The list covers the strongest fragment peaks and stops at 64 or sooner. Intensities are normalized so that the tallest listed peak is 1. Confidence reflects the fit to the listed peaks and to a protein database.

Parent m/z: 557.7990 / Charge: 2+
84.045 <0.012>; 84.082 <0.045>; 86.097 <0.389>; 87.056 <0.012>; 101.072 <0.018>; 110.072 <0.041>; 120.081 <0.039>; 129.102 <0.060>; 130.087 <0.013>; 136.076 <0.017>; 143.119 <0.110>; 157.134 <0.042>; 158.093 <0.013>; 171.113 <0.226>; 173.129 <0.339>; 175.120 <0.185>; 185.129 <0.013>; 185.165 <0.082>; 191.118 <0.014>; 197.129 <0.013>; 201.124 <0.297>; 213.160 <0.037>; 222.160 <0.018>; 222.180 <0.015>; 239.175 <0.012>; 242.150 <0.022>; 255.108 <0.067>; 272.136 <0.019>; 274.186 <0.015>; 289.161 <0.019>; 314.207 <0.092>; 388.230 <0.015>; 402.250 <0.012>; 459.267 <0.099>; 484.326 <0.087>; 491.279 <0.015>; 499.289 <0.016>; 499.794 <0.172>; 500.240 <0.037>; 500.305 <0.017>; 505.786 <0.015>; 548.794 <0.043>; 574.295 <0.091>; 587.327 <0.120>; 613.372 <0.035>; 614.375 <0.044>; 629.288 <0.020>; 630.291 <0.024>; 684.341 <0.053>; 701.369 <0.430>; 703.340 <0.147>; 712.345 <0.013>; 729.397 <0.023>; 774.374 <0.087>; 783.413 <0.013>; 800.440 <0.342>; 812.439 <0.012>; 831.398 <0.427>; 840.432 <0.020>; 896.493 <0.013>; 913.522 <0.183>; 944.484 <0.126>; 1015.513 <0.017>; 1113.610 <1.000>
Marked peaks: 175.120 (y1 +R), 289.161 (y2 +N), 388.230 (y3 +V), 459.267 (y4 +A), 574.295 (y5 +D), 703.340 (y6 +E), 774.374 (y7 +A), 831.398 (y8 +G), 944.484 (y9 +L), 1015.513 (y10 +A), 171.113 (b2 +VA), 158.093 (y1-17), 272.136 (y2-17), 143.119 (a2), 548.794 (precursor-18^2+), 242.150 (internal ALG), 84.045 (E-18 immonium), 86.097 (L/I immonium), 87.056 (N immonium)
Peptide: VALGAEDAVNR
Confidence: 99%
Modified residues: none
Chemical formula: C46H79N15O17
Monoisotopic mass: 1113.5778 Da
Precursor error: +5.0 ppm
Matched intensity: 34%
Source protein: MICOS complex subunit (BJF96_g1995, A0A2J8F9N4)
Residues: 105-115
Species: Verticillium dahliae
Neutral mass: 1113.583 Da

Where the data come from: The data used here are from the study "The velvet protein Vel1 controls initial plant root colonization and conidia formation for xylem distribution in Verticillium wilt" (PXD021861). The biological source of the sample is Verticillium dahliae JR2. The sample: strain: JR2; material: mycelium; medium: potato dextrose medium; time: 72 h growth; extract: GFP-Trap affinity pull-down. The digest was prepared with trypsin. MS instrument: Q Exactive HF. Fragment peaks have been charge-reduced to 1+ wherever their charge could be determined.